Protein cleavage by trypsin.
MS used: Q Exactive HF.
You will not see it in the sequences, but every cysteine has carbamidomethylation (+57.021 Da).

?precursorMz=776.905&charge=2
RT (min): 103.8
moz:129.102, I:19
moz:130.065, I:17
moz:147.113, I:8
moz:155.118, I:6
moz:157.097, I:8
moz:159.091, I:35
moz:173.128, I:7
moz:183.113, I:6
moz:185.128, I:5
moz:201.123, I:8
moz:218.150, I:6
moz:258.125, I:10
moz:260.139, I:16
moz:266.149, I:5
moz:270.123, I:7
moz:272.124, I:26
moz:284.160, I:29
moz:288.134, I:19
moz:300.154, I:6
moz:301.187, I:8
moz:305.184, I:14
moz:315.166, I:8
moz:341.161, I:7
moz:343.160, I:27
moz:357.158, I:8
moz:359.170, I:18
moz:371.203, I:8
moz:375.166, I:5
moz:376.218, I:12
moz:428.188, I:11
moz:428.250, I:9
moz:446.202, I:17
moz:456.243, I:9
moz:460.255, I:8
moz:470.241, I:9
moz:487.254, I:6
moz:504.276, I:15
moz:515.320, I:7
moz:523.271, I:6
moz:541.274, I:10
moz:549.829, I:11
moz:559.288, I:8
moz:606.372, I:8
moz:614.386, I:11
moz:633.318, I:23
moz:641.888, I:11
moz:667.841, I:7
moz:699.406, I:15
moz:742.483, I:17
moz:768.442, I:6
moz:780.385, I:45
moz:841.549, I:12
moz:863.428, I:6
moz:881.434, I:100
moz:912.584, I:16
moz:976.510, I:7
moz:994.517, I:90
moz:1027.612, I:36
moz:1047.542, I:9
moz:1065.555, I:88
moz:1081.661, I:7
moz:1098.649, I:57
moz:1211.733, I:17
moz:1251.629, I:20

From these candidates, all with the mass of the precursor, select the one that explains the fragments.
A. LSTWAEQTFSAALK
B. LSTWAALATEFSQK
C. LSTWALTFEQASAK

C, namely LSTWALTFEQASAK. b and y ion matches: 6 for A, 6 for B and 13 for C.

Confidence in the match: 99%
Identified fragments: y1-H2O 129.102, y1 147.113, immonium W 159.091, a2 173.128, b2-H2O 183.113, internal-AL 185.128, b2 201.123, y2 218.150, internal-WA 258.125, internal-TW-CO 260.139, internal-TW-H2O 270.123, b3-H2O 284.160, internal-TW 288.134, y3 305.184, internal-TWA-H2O 341.161, internal-TWA 359.170, internal-STW 375.166, y4 376.218, internal-STWA 446.202, b4-H2O 470.241, y5-NH3 487.254, y5 504.276, b5-H2O 541.274, b5 559.288, y6 633.318, y12-H2O 2+ 667.841, y7 780.385, y8-H2O 863.428, y8 881.434, y9-H2O 976.510, y9 994.517, y10-H2O 1047.542, y10 1065.555, y11 1251.629
Probable second peptide in the scan: GVDALADAVKVTLGPK/2 at m/z 777.45, with b2 157.097, b3 272.124, y3 301.187, b4 343.160, b5 456.243, y5 515.320, y6 614.386, y7 742.483, y8 841.549, y9 912.584, y10 1027.612, y11 1098.649, y12 1211.733